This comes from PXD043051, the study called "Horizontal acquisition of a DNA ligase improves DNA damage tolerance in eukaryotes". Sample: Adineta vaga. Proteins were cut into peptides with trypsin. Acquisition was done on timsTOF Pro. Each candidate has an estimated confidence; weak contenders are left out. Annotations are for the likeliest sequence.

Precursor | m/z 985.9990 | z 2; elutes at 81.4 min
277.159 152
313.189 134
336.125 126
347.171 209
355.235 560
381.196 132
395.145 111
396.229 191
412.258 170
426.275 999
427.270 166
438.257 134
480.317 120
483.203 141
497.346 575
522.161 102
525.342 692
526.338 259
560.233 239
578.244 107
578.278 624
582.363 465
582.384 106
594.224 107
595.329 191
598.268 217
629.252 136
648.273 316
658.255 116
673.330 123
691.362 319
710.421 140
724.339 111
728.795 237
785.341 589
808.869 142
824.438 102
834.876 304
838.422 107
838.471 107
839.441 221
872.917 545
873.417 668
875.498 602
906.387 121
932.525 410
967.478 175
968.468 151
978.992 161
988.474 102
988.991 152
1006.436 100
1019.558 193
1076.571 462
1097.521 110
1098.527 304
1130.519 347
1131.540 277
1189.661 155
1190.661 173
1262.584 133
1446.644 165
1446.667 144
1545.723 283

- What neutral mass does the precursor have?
  The m/z less the proton mass (1.00728), all multiplied by 2, is 1969.983 Da.

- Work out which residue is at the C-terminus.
  Lysine, i.e. K.

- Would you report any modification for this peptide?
  The answer is no.

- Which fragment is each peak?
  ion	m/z
y5	578.278
y6	691.362
y7	838.422
y8	967.478
y12	1446.667
y13	1545.723
y15²⁺	872.917
b3	355.235
b4	426.275
b5	525.342
b6	582.363
b7	710.421
b8-NH3	824.438
a5	497.346
int. LQA	313.189
int. LQAV	412.258
y15²⁺ iso1	873.417

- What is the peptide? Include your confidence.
    LLQAVGQMYEFISTNEK | 99%

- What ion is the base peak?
  At m/z 426.275 the ion is b4, which denotes the first 4 residues (LLQA), charge 1+.